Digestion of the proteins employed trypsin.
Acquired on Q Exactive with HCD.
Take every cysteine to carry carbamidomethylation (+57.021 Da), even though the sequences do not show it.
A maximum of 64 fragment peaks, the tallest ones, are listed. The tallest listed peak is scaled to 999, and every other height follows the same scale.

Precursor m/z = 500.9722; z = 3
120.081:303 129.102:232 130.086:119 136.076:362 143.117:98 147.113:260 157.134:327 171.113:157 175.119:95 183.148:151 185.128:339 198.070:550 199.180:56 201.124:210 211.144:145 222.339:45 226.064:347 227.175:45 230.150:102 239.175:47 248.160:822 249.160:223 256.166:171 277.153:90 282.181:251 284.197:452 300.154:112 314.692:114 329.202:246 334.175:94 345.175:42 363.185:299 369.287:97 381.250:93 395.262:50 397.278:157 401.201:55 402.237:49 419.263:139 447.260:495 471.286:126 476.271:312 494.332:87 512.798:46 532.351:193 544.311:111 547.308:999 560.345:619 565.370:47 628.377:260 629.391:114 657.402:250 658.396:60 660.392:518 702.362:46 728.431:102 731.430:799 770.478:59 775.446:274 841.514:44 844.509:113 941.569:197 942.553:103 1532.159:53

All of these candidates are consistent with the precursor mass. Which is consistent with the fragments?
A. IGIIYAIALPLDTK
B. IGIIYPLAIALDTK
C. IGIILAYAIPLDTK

Candidate B, IGIIYPLAIALDTK.

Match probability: 0.99
Fragment ions: 147.11 is y1 | 248.16 is y2 | 363.19 is y3 | 476.27 is y4 | 547.31 is y5 | 660.39 is y6 | 731.43 is y7 | 844.51 is y8 | 941.57 is y9 | 471.29 is y9 2+ | 171.11 is b2 | 284.20 is b3 | 397.28 is b4 | 560.35 is b5 | 657.40 is b6 | 770.48 is b7 | 841.51 is b8 | 129.10 is y1-H2O | 130.09 is y1-NH3 | 230.15 is y2-H2O | 345.18 is y3-H2O | 544.31 is y10-NH3 2+ | 143.12 is a2 | 369.29 is a4 | 532.35 is a5 | 157.13 is internal LA-CO | 183.15 is internal PL-CO | 185.13 is internal LA | 199.18 is internal II-CO | 211.14 is internal PL | 227.18 is internal II | 249.16 is internal IY-CO | 256.17 is internal AIA | 277.15 is internal IY | 282.18 is internal PLA | 300.15 is internal ALD | 395.26 is internal PLAI | 401.20 is internal ALDT | 447.26 is internal GIIY | 136.08 is immonium Y